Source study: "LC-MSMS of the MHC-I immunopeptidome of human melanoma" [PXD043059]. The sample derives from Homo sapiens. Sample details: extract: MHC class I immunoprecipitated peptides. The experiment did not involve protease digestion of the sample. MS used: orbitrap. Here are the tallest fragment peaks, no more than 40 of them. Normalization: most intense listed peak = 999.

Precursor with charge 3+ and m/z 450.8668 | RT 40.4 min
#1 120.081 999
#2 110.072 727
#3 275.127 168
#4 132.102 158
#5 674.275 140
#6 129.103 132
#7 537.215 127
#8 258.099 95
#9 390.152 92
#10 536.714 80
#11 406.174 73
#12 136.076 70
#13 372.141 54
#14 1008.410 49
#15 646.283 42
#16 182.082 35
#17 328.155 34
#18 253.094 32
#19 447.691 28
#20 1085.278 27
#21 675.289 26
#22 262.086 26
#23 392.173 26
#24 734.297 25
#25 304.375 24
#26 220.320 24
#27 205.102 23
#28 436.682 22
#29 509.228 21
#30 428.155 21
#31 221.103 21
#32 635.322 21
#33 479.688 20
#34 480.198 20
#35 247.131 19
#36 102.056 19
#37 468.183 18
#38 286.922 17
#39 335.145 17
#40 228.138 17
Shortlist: {"HHDFHHM[+15.9949]NFI": "99%"}
Mods: oxidation on M7; Mass error: +4.6 ppm; Share of listed intensity explained: 77%; Bond coverage: 8 of 9; Protein match: Methylsterol monooxygenase 1 (MSMO1, Q15800); Organism: Homo sapiens; Observed mass: 1349.579 Da
Marked peaks:
imm. H: 110.072
imm. F: 120.081
y1: 132.102
a2: 247.131
internal HD: 253.094
internal M[+15.9949]N: 262.086
b2: 275.127
b3-H2O: 372.141
b3: 390.152
b6(2+): 406.174
b7(2+): 479.688
a4: 509.228
b8(2+): 536.714
b4: 537.215
a5: 646.283
b5: 674.275